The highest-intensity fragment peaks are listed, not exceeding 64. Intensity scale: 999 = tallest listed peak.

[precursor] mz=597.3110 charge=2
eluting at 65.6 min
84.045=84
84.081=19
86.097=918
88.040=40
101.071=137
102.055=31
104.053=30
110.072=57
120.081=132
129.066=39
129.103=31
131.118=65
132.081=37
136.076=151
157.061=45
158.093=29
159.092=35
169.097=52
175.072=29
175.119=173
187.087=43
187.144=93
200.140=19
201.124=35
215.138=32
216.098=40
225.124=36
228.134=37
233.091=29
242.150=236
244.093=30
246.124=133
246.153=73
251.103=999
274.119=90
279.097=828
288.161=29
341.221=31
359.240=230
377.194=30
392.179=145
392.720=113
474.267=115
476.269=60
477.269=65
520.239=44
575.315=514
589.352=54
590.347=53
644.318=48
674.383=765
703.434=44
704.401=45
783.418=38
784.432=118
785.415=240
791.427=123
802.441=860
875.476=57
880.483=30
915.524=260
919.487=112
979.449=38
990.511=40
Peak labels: 175.12: y1 +R, 246.15: y2 +A, 359.24: y3 +L, 474.27: y4 +D, 575.32: y5 +T, 288.16: y5 2+, 674.38: y6 +V, 802.44: y7 +Q, 915.52: y8 +I, 279.10: b2 +DY, 392.18: b3 +I, 520.24: b4 +Q, 158.09: y1-NH3, 784.43: y7-H2O, 785.42: y7-NH3, 392.72: y7-H2O 2+, 88.04: a1, 251.10: a2, 200.14: int QV-CO, 201.12: int VT, 228.13: int QV, 242.15: int IQ, 341.22: int IQV, 84.05: imm(Q-NH3), 86.10: imm(L/I), 101.07: imm(Q), 136.08: imm(Y)
Sequences that fit:
1. DYIQVTDLAR (near certain, 99%)
Calculated monoisotopic mass: 1192.6088 Da | Matched intensity: 79% | Bonds covered: 8 of 9 | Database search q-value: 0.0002 | Protein: UDP-glucose 4-epimerase (LMG27198_05130, A0A9W6LQM1) | Neutral mass: 1192.607 Da

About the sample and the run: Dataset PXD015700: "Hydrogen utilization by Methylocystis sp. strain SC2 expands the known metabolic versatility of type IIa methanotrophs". Origin (species): Methylocystis hydrogenophila. Experimental condition: strain: SC2; material: cells. The proteins underwent trypsin digestion. What were the spectra measured on? Q Exactive.